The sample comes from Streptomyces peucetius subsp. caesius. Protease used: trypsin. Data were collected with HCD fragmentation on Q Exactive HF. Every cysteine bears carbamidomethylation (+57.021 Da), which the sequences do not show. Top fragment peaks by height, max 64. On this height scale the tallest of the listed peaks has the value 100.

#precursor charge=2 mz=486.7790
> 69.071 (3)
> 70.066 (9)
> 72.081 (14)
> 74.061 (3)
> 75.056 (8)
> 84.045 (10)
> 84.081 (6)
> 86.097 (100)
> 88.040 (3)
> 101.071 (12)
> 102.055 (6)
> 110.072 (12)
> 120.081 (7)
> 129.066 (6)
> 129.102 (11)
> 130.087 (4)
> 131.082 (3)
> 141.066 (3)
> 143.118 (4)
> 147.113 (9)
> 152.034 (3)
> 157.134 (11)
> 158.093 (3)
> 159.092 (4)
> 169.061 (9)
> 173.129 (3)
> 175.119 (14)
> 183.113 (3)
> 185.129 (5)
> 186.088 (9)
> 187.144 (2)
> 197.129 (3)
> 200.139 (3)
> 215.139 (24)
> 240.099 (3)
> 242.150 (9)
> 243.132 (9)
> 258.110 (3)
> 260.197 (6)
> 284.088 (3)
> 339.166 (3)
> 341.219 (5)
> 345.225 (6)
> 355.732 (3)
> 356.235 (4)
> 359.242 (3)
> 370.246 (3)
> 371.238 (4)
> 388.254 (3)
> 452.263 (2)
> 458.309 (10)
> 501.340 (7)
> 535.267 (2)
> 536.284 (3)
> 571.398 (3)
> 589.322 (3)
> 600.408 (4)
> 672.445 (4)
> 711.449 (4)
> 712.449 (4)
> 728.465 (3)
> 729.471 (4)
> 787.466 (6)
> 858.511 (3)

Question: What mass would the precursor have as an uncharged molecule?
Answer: The neutral mass is 971.543 Da, from (m/z − 1.00728) × 2.

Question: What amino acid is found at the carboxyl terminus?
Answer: That is arginine (R).

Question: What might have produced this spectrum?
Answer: GQDTIIGLR (0.99)

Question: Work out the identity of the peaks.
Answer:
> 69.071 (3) n/a
> 70.066 (9) n/a
> 72.081 (14) n/a
> 74.061 (3) T immonium
> 75.056 (8) n/a
> 84.045 (10) Q-NH3 immonium
> 84.081 (6) n/a
> 86.097 (100) L/I immonium
> 88.040 (3) D immonium
> 101.071 (12) Q immonium
> 102.055 (6) n/a
> 110.072 (12) n/a
> 120.081 (7) n/a
> 129.066 (6) n/a
> 129.102 (11) n/a
> 130.087 (4) n/a
> 131.082 (3) n/a
> 141.066 (3) n/a
> 143.118 (4) n/a
> 147.113 (9) n/a
> 152.034 (3) n/a
> 157.134 (11) n/a
> 158.093 (3) a(2)
> 159.092 (4) n/a
> 169.061 (9) b(2)-NH3
> 173.129 (3) n/a
> 175.119 (14) y(1)
> 183.113 (3) n/a
> 185.129 (5) n/a
> 186.088 (9) b(2)
> 187.144 (2) n/a
> 197.129 (3) n/a
> 200.139 (3) n/a
> 215.139 (24) n/a
> 240.099 (3) n/a
> 242.150 (9) n/a
> 243.132 (9) n/a
> 258.110 (3) n/a
> 260.197 (6) n/a
> 284.088 (3) b(3)-NH3
> 339.166 (3) n/a
> 341.219 (5) n/a
> 345.225 (6) y(3)
> 355.732 (3) n/a
> 356.235 (4) n/a
> 359.242 (3) n/a
> 370.246 (3) n/a
> 371.238 (4) n/a
> 388.254 (3) n/a
> 452.263 (2) n/a
> 458.309 (10) y(4)
> 501.340 (7) n/a
> 535.267 (2) n/a
> 536.284 (3) n/a
> 571.398 (3) y(5)
> 589.322 (3) n/a
> 600.408 (4) n/a
> 672.445 (4) y(6)
> 711.449 (4) n/a
> 712.449 (4) n/a
> 728.465 (3) n/a
> 729.471 (4) n/a
> 787.466 (6) y(7)
> 858.511 (3) n/a

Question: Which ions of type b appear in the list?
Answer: b2.

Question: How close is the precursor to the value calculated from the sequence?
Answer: We calculate m/z 486.7773, so the error is +3.5 ppm.

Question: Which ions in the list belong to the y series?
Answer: y1, y3, y4, y5, y6 and y7.